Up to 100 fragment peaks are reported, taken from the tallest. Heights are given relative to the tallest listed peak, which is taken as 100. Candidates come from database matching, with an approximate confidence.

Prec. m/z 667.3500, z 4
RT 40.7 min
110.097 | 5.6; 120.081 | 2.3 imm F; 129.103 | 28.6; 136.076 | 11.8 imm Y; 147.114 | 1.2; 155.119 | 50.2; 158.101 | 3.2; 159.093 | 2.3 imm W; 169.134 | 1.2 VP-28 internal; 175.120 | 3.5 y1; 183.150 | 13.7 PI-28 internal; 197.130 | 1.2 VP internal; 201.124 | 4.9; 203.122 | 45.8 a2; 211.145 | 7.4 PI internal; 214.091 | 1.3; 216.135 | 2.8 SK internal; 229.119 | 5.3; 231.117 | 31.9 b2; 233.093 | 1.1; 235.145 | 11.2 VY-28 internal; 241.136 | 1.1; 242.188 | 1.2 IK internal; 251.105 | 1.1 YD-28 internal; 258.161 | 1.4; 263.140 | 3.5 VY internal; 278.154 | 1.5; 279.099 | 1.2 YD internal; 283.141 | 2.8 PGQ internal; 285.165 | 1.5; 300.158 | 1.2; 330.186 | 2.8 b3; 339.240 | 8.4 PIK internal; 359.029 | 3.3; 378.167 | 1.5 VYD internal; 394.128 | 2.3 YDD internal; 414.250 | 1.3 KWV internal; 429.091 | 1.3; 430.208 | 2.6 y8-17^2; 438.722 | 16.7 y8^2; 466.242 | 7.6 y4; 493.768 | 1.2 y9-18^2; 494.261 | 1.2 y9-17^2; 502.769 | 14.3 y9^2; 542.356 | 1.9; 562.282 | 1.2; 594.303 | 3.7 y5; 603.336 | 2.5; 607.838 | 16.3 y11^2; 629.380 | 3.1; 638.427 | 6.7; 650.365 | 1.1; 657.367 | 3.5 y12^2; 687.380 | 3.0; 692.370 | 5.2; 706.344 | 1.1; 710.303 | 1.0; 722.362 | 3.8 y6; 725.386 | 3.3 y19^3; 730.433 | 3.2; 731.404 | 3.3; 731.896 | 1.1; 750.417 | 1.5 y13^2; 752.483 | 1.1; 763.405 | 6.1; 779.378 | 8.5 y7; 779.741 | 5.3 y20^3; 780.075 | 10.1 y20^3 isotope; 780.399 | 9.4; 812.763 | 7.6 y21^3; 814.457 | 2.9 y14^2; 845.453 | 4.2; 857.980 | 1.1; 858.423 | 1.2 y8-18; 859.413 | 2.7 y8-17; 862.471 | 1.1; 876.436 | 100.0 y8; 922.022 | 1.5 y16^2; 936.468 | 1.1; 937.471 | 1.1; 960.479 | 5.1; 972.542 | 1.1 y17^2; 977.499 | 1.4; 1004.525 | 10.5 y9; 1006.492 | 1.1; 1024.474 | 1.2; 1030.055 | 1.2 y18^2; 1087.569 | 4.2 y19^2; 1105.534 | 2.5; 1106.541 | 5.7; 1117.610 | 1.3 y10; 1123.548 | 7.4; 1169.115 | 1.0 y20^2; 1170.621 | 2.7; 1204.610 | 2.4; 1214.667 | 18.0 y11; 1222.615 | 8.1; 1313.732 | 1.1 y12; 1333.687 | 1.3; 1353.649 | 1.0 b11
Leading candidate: VMVYDDTSKKWVPIKPGQQGFSR
Chance of being right: 99%
Also possible: -
Molecular formula: C121H188N32O34S
Error: +0.8 ppm
Share of listed intensity explained: 66%
Bonds covered: 18 of 22
From protein: Ena/VASP-like protein (EVL, Q9UI08)
Location: 13-35
Taxon: Homo sapiens
Order not shown by the fragments: V1-M2, S8-K9, G20-S22

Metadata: Sample origin: Homo sapiens. Fragmentation mode: HCD.